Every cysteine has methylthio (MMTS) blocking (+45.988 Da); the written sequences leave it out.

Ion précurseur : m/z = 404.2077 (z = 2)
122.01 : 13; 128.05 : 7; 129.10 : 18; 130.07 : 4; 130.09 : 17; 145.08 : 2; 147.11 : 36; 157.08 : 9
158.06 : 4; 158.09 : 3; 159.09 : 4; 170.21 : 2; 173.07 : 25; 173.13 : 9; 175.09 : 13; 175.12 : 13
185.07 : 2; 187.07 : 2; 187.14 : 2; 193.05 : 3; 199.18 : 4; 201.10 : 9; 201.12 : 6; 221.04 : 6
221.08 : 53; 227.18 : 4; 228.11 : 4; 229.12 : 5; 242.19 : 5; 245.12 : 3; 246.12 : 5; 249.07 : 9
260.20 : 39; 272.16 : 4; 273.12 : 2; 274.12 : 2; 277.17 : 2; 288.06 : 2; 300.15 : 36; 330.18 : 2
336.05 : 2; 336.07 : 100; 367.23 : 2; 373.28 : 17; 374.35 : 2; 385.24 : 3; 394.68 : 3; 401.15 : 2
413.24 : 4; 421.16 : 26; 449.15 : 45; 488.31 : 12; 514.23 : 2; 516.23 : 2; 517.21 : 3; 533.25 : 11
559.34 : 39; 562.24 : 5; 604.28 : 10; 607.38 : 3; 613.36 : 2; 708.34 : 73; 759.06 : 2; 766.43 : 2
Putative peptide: VCADLIK
Confidence: 0.99
Mods: only the fixed ones | Elemental formula: C34H62N8O10S2 | Monoisotopic mass: 806.4030 Da | Mass error: -2.7 ppm | Cleavages seen: 6 of 6 | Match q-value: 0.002 | Neutral mass: 806.401 Da
Fragment ions: internal CAD 336.07, y6 708.34, a2 221.08, internal CADL 449.15, y2 260.20, y5 559.34, internal ADL 300.15, y1 147.11, y1-H2O 129.10, y1-NH3 130.09, y3 373.28, y4 488.31, b2 249.07, y2-H2O 242.19, internal ADLI 413.24

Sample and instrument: Sample origin: Marchantia polymorpha. Enzymatic digestion was performed using trypsin. Which instrument and fragmentation? Orbitrap Exploris 480 and HCD.